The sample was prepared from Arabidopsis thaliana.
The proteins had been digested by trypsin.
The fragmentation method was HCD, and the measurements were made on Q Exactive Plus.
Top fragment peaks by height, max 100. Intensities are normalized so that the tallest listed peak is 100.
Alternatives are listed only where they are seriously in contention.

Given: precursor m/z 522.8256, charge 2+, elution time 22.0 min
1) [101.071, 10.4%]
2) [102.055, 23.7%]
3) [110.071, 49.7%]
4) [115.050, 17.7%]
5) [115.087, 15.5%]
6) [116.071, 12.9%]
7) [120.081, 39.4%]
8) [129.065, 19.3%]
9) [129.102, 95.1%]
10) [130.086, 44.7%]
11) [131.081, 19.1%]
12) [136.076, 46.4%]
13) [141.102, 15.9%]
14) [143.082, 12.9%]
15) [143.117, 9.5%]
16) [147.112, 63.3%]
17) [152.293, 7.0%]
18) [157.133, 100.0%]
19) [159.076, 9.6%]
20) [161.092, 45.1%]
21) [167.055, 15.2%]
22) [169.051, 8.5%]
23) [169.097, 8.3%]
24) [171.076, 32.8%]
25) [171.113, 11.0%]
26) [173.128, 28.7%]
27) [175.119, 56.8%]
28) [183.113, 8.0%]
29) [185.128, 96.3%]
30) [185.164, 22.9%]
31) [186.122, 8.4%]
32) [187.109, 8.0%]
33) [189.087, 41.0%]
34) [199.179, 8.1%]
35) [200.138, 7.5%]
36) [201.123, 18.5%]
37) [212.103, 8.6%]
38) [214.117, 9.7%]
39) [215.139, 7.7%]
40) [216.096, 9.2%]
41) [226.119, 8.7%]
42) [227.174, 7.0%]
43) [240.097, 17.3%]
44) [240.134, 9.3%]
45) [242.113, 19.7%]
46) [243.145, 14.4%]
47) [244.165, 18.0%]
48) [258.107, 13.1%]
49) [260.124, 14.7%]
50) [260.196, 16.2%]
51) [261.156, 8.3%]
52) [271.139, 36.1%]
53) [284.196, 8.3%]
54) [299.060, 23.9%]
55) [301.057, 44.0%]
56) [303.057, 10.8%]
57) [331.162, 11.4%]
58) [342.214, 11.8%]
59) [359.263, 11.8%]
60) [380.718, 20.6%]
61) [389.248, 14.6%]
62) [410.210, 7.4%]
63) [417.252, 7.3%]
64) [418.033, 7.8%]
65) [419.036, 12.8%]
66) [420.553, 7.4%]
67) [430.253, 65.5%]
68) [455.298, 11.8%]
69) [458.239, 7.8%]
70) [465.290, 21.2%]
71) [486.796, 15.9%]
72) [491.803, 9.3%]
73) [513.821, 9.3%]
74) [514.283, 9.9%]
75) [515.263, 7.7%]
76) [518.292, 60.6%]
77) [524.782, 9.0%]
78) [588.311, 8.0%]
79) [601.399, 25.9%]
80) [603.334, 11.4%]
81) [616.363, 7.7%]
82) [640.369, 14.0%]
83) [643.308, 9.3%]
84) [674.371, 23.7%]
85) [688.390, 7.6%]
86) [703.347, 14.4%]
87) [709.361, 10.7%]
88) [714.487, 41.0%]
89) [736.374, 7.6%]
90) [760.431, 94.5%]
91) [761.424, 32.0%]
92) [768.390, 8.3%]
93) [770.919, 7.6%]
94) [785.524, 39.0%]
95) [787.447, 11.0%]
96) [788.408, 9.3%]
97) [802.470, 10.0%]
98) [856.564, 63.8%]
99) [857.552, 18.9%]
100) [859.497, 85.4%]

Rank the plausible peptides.
TSAAIK(gg)VLK
Posterior probability: 99%
Also possible: none

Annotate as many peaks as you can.
147.112 = y1 +K, 260.196 = y2 +L, 359.263 = y3 +V, 601.399 = y4 +K(gg), 714.487 = y5 +I, 785.524 = y6 +A, 856.564 = y7 +A, 189.087 = b2 +TS, 260.124 = b3 +A, 331.162 = b4 +A, 129.102 = y1-H2O, 130.086 = y1-NH3, 171.076 = b2-H2O, 242.113 = b3-H2O, 161.092 = a2, 513.821 = precursor-H2O²⁺, 455.298 = internal-IK(gg)V

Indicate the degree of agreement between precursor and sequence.
The expected m/z is 522.8242, making the error +2.6 ppm.

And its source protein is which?
Large ribosomal subunit protein uL4y (RPL4D, P49691), residues 170 to 178; the same sequence is also encoded elsewhere (other genes: 7).

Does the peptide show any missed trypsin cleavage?
None present.